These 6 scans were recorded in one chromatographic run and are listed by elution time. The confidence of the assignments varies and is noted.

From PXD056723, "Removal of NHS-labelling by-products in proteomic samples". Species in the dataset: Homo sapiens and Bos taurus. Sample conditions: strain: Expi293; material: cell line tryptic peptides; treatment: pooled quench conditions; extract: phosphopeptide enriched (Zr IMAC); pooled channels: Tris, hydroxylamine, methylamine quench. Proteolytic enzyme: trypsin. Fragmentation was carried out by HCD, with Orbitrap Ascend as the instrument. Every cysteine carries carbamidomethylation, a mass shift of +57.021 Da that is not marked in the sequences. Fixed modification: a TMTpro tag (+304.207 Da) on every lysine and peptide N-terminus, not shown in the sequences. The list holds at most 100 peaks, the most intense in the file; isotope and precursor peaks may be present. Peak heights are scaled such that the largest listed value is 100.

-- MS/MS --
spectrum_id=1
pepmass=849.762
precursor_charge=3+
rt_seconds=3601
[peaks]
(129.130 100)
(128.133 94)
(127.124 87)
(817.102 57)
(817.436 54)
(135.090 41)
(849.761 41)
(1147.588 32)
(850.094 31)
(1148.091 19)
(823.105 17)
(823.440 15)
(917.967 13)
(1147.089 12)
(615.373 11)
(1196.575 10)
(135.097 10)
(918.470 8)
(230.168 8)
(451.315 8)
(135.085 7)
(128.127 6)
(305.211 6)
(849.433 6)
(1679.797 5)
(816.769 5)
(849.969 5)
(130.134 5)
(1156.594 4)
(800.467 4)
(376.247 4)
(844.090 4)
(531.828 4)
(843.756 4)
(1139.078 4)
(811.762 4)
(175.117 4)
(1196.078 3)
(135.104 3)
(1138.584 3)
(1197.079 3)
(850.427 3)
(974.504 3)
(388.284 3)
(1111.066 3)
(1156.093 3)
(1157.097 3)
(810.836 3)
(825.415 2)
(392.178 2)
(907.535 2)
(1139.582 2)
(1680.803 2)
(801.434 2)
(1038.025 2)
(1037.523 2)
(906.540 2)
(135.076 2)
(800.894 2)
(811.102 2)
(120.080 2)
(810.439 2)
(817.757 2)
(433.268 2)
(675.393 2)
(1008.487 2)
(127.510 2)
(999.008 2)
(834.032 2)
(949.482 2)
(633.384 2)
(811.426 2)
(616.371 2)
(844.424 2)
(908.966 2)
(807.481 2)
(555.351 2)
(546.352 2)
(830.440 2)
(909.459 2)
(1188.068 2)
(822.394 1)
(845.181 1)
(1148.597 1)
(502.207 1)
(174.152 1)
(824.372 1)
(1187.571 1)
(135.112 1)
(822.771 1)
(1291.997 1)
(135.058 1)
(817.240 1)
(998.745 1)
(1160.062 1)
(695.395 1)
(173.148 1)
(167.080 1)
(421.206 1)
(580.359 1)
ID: AGLS(ph)PANCQSDRVNLEK
Posterior probability: 85%
Competing matches: AGLSPANCQS(ph)DRVNLEK (confidence 15%)
Formula: C91[13C]14H178N27[15N]4O37PS; Matched intensity: 64%; Bonds covered: 8 of 16; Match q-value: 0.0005; Protein match: Ribosome biogenesis protein BMS1 homolog (BMS1, Q14692); Observed mass: 2546.264 Da
Peaks accounted for (best match): tag reporter = 127.124 | tag reporter = 128.127 | tag reporter = 128.133 | tag reporter = 129.130 | tag reporter = 130.134 | tag ion = 305.211 | b1 = 376.247 | b2 = 433.268 | y1 = 451.315 | y6^2 = 531.828 | b3 = 546.352 | y2 = 580.359 | b4-H3PO4 = 615.373 | b4-H3PO4 iso1 = 616.371 | y4 = 807.481 | prec-H3PO4^3 = 817.102 | prec-H3PO4^3 iso1 = 817.436 | y11-NH3^2 = 825.415 | prec-H2O^3 = 843.756 | prec-H2O^3 iso1 = 844.090 | prec-H2O^3 iso2 = 844.424 | prec^3 = 849.761 | prec^3 iso1 = 850.094 | prec^3 iso2 = 850.427 | y13-H2O^2 = 908.966 | y13^2 = 917.967 | y13^2 iso1 = 918.470 | y16-H3PO4^2 = 1037.523 | y16-H3PO4^2 iso1 = 1038.025

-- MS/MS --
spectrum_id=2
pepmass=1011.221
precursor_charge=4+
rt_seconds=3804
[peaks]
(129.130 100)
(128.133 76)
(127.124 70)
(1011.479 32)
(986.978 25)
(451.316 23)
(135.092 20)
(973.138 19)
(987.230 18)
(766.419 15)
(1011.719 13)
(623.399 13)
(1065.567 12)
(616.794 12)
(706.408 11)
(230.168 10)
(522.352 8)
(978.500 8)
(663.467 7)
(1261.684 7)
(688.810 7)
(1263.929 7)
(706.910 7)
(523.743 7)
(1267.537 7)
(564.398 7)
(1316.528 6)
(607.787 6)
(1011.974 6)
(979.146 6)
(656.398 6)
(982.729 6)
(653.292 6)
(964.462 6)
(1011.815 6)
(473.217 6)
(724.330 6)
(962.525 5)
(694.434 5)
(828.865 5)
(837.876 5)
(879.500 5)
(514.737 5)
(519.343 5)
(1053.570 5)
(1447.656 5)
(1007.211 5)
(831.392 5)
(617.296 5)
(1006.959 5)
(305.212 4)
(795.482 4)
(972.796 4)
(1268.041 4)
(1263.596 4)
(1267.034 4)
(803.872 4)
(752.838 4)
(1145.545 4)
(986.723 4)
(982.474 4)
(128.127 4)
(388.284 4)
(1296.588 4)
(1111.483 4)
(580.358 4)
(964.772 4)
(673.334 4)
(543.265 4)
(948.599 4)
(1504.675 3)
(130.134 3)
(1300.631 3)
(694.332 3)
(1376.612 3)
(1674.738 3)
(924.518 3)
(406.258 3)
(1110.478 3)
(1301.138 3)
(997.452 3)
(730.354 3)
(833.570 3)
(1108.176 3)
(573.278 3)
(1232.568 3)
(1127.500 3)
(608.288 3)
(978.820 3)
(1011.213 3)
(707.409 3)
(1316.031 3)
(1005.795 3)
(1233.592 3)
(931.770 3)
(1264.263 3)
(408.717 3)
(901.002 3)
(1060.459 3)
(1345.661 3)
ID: GERPTMQEQEDS(ph)EEGETPTDPSAAHDGIVIK
Posterior probability: 80%
Competing matches: GERPTMQEQEDSEEGET(ph)PTDPSAAHDGIVIK (confidence 10%)
Protein match: Zinc finger protein 777 (ZNF777, Q9ULD5); Observed mass: 4040.855 Da
Peaks accounted for (best match): tag reporter = 127.124 | tag reporter = 128.127 | tag reporter = 128.133 | tag reporter = 129.130 | tag reporter = 130.134 | tag ion = 305.212 | y1 = 451.316 | y2 = 564.398 | y3 = 663.467 | y11^2 = 706.408 | y11^2 iso1 = 706.910 | y11^2 iso2 = 707.409 | y5 = 833.570 | b12-H3PO4^2 = 837.876 | y6 = 948.599 | prec-H3PO4^4 = 986.723 | prec-NH3^4 = 1006.959 | prec-NH3^4 iso1 = 1007.211 | prec^4 = 1011.213 | b17-H3PO4^2 = 1110.478 | b20-H3PO4^2 = 1267.034 | b20-H3PO4^2 iso1 = 1267.537 | b20-H3PO4^2 iso2 = 1268.041 | b20^2 = 1316.031 | b20^2 iso1 = 1316.528

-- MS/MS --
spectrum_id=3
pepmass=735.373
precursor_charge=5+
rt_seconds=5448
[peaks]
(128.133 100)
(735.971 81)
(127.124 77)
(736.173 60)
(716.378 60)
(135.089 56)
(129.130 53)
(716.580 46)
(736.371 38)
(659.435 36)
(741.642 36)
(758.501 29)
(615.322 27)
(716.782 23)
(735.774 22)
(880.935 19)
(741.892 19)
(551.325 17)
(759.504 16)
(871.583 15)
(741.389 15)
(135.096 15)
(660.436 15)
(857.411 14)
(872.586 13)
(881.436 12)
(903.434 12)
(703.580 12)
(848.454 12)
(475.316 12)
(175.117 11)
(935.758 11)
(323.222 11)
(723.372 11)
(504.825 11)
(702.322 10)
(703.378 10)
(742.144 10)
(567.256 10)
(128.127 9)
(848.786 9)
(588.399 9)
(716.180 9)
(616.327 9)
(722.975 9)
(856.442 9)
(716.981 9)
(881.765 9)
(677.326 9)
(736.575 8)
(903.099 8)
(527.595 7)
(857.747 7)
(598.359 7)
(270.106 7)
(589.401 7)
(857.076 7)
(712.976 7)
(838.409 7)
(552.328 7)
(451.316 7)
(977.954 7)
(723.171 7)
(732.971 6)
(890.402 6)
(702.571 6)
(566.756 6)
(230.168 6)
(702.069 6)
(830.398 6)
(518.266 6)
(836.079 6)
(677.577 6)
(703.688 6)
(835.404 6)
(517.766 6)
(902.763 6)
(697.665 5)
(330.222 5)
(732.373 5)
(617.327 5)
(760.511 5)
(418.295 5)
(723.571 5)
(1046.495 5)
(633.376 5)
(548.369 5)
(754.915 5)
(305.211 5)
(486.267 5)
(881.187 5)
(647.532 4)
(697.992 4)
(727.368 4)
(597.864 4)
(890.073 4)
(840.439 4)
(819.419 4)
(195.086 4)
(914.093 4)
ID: LGLAVIHGEAQCAEMDMDDGRHSPPMVK
Posterior probability: 90%
Formula: C143[13C]14H256N40[15N]4O48S4; Matched intensity: 30%; Bonds covered: 9 of 27; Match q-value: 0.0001; Protein match: Phosphoribosyl pyrophosphate synthase-associated protein 1 (PRPSAP1, Q08DW2); Observed mass: 3671.829 Da
Peaks accounted for: tag reporter = 127.124 | tag reporter = 128.127 | tag reporter = 128.133 | tag reporter = 129.130 | tag ion = 305.211 | b1 = 418.295 | y1 = 451.316 | b2 = 475.316 | b7^2 = 504.825 | b3 = 588.399 | b3 iso1 = 589.401 | b10^2 = 633.376 | b4 = 659.435 | b4 iso1 = 660.436 | b5 = 758.501 | b5 iso1 = 759.504 | b5 iso2 = 760.511 | b6 = 871.583 | b6 iso1 = 872.586

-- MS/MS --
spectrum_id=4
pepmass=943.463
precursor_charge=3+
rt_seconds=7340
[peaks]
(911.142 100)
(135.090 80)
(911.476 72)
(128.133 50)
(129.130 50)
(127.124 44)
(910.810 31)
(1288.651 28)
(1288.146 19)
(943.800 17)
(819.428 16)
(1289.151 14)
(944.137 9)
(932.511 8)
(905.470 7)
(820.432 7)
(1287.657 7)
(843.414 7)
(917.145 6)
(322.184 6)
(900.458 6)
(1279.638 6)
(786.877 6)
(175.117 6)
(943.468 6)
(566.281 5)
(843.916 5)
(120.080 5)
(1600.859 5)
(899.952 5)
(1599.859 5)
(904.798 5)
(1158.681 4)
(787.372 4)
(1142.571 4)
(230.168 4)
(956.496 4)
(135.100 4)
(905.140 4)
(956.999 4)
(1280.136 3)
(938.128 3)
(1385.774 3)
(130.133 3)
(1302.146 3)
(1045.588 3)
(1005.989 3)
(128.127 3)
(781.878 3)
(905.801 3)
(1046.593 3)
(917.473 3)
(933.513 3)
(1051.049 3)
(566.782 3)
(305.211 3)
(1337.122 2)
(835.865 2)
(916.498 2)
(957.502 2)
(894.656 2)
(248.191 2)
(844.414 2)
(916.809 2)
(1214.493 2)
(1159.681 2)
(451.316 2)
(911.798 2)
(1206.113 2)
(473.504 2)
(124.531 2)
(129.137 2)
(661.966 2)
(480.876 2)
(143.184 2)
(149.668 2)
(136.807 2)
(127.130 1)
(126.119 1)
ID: QES(ph)RTQDASGPELILPASIEFR
Posterior probability: 55%
Competing matches: QESRT(ph)QDASGPELILPASIEFR (confidence 30%)
Protein match: Afadin (AFDN, P55196); Observed mass: 2827.367 Da
Peaks accounted for (best match): imm F = 120.080 | tag reporter = 126.119 | tag reporter = 127.124 | tag reporter = 127.130 | tag reporter = 128.127 | tag reporter = 128.133 | tag reporter = 129.130 | tag reporter = 129.137 | tag reporter = 130.133 | y1 = 175.117 | tag ion = 305.211 | y2 = 322.184 | b7-H3PO4^2 = 566.281 | b7-H3PO4^2 iso1 = 566.782 | b12-H3PO4^2 = 786.877 | b12-H3PO4^2 iso1 = 787.372 | y7 = 819.428 | y7 iso1 = 820.432 | b12^2 = 835.865 | b13-H3PO4^2 = 843.414 | b13-H3PO4^2 iso1 = 843.916 | b13-H3PO4^2 iso2 = 844.414 | b14-H3PO4^2 = 899.952 | b14-H3PO4^2 iso1 = 900.458 | prec-H3PO4^3 = 910.810 | y8 = 932.511 | y8 iso1 = 933.513 | prec^3 = 943.468 | prec^3 iso1 = 943.800 | prec^3 iso2 = 944.137 | b15-H3PO4^2 = 956.496 | b15-H3PO4^2 iso1 = 956.999 | b15-H3PO4^2 iso2 = 957.502 | y9 = 1045.588 | y9 iso1 = 1046.593 | y10 = 1158.681 | y10 iso1 = 1159.681 | y15 = 1599.859 | y15 iso1 = 1600.859

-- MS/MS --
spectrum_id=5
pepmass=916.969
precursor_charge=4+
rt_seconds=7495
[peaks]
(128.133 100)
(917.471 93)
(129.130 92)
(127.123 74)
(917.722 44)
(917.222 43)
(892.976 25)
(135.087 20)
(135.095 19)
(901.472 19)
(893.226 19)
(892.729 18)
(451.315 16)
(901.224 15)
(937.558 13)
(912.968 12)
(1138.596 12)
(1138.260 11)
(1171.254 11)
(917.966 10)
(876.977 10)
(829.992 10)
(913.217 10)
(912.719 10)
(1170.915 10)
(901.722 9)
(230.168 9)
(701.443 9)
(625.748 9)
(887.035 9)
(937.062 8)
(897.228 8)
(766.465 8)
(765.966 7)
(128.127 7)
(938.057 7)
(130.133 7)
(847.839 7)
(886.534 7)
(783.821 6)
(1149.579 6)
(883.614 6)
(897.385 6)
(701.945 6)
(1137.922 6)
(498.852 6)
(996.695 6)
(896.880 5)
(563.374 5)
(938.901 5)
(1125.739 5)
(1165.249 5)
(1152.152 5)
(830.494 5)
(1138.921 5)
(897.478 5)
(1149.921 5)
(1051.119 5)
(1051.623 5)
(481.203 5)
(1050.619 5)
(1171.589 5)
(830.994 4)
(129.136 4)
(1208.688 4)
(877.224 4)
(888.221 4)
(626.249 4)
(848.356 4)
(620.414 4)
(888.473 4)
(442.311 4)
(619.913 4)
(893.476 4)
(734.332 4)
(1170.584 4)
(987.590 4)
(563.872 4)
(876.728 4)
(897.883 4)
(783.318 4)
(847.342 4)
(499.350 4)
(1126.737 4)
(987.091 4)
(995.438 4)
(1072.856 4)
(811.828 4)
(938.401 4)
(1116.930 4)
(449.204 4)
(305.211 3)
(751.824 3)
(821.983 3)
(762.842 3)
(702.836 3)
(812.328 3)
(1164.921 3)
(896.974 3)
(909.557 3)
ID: ARS(ph)M(ox)DSSDLSDGAVTLQEYLELKK
Posterior probability: 75%
Competing matches: ARSM(ox)DS(ph)SDLSDGAVTLQEYLELKK (confidence 15%); ARSM(ox)DSS(ph)DLSDGAVTLQEYLELKK (confidence 10%)
Observed mass: 3663.847 Da
Peaks accounted for (best match): tag reporter = 127.123 | tag reporter = 128.127 | tag reporter = 128.133 | tag reporter = 129.130 | tag reporter = 129.136 | tag reporter = 130.133 | tag ion = 305.211 | y2^2 = 442.311 | y1 = 451.315 | b5^2 = 481.203 | y3^2 = 498.852 | y3^2 iso1 = 499.350 | y4^2 = 563.374 | y4^2 iso1 = 563.872 | y5^2 = 619.913 | y5^2 iso1 = 620.414 | b8^2 = 625.748 | b8^2 iso1 = 626.249 | y6^2 = 701.443 | y6^2 iso1 = 701.945 | b11-H3PO4^2 = 734.332 | b12-H3PO4^2 = 762.842 | y7^2 = 765.966 | y7^2 iso1 = 766.465 | b11^2 = 783.318 | b11^2 iso1 = 783.821 | b12^2 = 811.828 | b12^2 iso1 = 812.328 | y8^2 = 829.992 | y8^2 iso1 = 830.494 | y8^2 iso2 = 830.994 | b13^2 = 847.342 | b13^2 iso1 = 847.839 | y2 = 883.614 | y9^2 = 886.534 | y9^2 iso1 = 887.035 | b14^2 = 896.880 | b14^2 iso1 = 897.385 | b14^2 iso2 = 897.883 | prec-NH3^4 = 912.719 | prec-NH3^4 iso1 = 912.968 | prec-NH3^4 iso2 = 913.217 | y10^2 = 937.062 | y10^2 iso1 = 937.558 | y10^2 iso2 = 938.057 | b15-NH3^2 = 938.901 | b16-NH3^2 = 995.438 | y3 = 996.695 | y13^2 = 1050.619 | y13^2 iso1 = 1051.119 | y13^2 iso2 = 1051.623 | y4 = 1125.739 | y4 iso1 = 1126.737

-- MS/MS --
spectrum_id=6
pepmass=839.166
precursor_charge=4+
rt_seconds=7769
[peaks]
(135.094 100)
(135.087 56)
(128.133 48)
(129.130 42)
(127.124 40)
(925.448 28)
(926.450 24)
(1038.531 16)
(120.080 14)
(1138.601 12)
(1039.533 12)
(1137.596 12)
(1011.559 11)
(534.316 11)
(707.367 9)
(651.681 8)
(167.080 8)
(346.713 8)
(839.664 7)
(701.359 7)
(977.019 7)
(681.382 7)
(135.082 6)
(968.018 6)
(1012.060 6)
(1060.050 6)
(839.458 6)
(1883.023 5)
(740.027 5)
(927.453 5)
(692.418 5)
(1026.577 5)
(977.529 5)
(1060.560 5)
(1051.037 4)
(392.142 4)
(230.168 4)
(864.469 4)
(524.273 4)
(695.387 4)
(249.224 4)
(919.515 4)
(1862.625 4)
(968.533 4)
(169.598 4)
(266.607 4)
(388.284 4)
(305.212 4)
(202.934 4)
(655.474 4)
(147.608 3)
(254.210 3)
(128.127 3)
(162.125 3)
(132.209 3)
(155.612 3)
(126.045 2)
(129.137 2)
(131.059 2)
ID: TQFEDLVPS(ph)PTS(ph)EKAFLAQIHAR
Posterior probability: 65%
Competing matches: TQFEDLVPS(ph)PT(ph)SEKAFLAQIHAR (confidence 15%); TQFEDLVPSPT(ph)S(ph)EKAFLAQIHAR (confidence 5%)
Observed mass: 3352.635 Da
Peaks accounted for (best match): imm F = 120.080 | tag reporter = 127.124 | tag reporter = 128.127 | tag reporter = 128.133 | tag reporter = 129.130 | tag reporter = 129.137 | tag ion = 305.212 | internal-FED = 392.142 | b2 = 534.316 | y14^3 = 651.681 | b3 = 681.382 | y6 = 695.387 | b5 = 925.448 | b5 iso1 = 926.450 | b5 iso2 = 927.453 | y14^2 = 977.019 | y14^2 iso1 = 977.529 | y9 = 1026.577 | b6 = 1038.531 | b6 iso1 = 1039.533 | y16-H3PO4^2 = 1060.050 | y16-H3PO4^2 iso1 = 1060.560 | b7 = 1137.596 | b7 iso1 = 1138.601